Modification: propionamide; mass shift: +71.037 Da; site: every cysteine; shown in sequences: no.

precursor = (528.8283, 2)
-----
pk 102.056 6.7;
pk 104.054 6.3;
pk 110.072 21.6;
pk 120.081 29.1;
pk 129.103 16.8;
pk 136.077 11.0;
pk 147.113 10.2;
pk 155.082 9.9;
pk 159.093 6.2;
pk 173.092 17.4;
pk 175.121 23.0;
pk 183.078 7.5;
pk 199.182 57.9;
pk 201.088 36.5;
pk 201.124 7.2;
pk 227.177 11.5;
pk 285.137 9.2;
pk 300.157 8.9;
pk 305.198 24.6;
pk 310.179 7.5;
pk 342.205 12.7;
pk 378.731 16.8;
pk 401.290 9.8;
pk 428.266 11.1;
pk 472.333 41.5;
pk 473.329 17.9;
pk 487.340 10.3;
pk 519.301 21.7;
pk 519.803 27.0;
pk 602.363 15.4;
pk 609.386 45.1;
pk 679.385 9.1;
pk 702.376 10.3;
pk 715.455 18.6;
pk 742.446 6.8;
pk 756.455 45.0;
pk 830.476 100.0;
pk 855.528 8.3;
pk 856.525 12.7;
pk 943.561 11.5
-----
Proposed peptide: LIDLDAIRK
Assignment confidence: firm, 99%
Molecular formula: C47H85N13O14 | Theoretical neutral mass: 1055.6339 Da | Mass error: +7.7 ppm | Cleavages seen: 6 of 8 | Neutral mass: 1055.642 Da
What each peak is: 129.103 = y1-H2O | 147.113 = y1 | 199.182 = a2 | 227.177 = b2 | 342.205 = b3 | 487.340 = y4 | 602.363 = y5 | 715.455 = y6 | 830.476 = y7 | 943.561 = y8
Probably mixed in: EAVFHAILR/2 at m/z 528.31, with 175.121 = y1 | 201.088 = b2 | 300.157 = b3 | 401.290 = y3 | 609.386 = y5 | 756.455 = y6 | 855.528 = y7

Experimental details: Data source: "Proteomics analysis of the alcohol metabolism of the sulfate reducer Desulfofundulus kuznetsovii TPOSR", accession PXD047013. Species of origin: Desulfofundulus sp. TPOSR. The sample: strain: TPOSR (DSM 110707); genome: GCF_011393055.1; material: cells; treatment: lactate (20 mM) as electron donor; time: mid-exponential phase. Digested with trypsin. Acquired on Orbitrap Exploris 480 with HCD.